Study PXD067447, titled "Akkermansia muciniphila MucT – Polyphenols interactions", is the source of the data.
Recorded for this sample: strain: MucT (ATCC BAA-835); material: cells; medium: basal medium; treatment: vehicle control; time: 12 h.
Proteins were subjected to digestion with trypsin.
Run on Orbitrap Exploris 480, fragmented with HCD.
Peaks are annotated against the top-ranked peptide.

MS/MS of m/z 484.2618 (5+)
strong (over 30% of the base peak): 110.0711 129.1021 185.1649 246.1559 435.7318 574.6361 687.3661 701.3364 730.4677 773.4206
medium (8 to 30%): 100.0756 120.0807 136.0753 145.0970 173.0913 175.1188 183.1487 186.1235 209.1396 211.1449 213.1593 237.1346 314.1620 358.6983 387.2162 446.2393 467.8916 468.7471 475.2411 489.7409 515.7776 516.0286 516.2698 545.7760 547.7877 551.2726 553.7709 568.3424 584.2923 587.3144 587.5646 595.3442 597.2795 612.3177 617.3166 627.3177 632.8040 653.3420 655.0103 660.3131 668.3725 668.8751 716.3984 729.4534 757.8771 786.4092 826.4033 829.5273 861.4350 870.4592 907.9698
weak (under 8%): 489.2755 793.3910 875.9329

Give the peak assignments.
imm H 110.0711; imm F 120.0807; a2 145.0970; b2 173.0913; y1 175.1188; y2 246.1559; y7++ 358.6983; y13+++ 467.8916; y9++ 489.7409; y15+++ 551.2726; y10++ 553.7709; b6 568.3424; y16+++ 584.2923; y11++ 597.2795; y17+++ 617.3166; y12++ 632.8040; y18+++ 655.0103; y19+++ 687.3661; y13++ 701.3364; y14++ 757.8771; y15++ 826.4033; y16++ 875.9329

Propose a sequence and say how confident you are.
ATGKPLVVHLHASQFDRAGADAR
ID confidence: high, 99%
Other candidates: none

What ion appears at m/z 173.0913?
m/z 173.0913 is assigned as b2, that is, the first 2 residues (AT), charge 1+.